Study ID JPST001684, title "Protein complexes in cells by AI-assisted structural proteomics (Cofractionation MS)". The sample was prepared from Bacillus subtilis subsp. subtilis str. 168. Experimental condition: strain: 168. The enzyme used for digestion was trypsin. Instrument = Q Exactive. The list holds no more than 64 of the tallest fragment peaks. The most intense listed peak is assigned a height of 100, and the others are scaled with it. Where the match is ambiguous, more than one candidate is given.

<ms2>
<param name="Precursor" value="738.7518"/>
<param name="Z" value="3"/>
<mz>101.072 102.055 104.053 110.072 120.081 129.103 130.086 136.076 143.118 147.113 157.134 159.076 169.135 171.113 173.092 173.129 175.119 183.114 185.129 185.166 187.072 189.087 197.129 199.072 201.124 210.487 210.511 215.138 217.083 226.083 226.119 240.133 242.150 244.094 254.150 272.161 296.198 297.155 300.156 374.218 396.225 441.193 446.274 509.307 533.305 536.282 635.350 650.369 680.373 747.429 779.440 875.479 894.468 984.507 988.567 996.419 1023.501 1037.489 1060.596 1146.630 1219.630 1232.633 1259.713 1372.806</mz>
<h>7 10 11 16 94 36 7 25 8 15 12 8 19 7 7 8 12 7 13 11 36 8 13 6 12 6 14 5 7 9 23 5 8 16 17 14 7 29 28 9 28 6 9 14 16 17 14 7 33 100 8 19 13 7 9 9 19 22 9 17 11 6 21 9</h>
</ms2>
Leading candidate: EGIFPQAVIISAIQPPHIQR
ID confidence: 99%
Other contenders: none
Modified residues: none
Molecular formula: C102H164N28O27
Bonds covered: 10 of 19
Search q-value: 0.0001
Protein: Surfactin synthase thioesterase subunit (srfAD, Q08788)
Position in protein: 102-121
Taxon: Bacillus subtilis
Neutral mass: 2213.234 Da
Stretches of unproven order: E1-G2, F4-V8, S11-A12, P16-Q19
Fragment matches:
747.43 → y(6)
120.08 → Imm-F
187.07 → b(2)
297.16 → int PQA
396.23 → int PQAV
300.16 → b(3)
1259.71 → y(11)
875.48 → y(7)
1146.63 → y(10)
110.07 → Imm-H
509.31 → int PQAVI
272.16 → a(3)
175.12 → y(1)
102.06 → a(1)
1372.81 → y(12)
374.22 → y(6)++
988.57 → y(8)
159.08 → a(2)
101.07 → Imm-Q
650.37 → y(5)